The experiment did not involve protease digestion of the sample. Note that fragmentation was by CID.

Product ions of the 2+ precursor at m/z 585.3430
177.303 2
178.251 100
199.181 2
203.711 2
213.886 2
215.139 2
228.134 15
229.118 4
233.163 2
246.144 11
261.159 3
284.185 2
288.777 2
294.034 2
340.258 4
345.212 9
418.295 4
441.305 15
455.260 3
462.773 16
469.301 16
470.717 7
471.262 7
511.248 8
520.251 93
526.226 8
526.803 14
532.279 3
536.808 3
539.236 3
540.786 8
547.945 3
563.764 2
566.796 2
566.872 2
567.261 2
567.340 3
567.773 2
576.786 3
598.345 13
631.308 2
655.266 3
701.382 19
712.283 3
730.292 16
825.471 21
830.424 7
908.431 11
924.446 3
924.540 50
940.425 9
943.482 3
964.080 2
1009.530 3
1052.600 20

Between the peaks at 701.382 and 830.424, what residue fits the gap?
Gap of 129.042 observed, consistent with residue mass 129.043 for glutamate (E).

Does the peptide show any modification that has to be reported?
None to report.

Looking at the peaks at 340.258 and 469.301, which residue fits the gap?
The difference is 129.043, which corresponds to glutamate (E), residue mass 129.043.

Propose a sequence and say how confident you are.
LLLEEGGLVQV
Match confidence: very strong, 99%
Close rivals: none

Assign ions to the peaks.
924.540 -> b9 | 825.471 -> b8 | 1052.600 -> b10 | 701.382 -> y7 | 469.301 -> b4 | 441.305 -> a4 | 228.134 -> y2-H2O | 598.345 -> b5 | 246.144 -> y2 | 345.212 -> y3 | 830.424 -> y8 | 340.258 -> b3 | 229.118 -> y2-NH3 | 199.181 -> a2

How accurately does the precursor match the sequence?
With a calculated m/z of 585.3424, the error comes to +0.9 ppm.

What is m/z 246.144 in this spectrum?
m/z 246.144 is assigned as y2, that is, the last 2 residues (QV), charge 1+.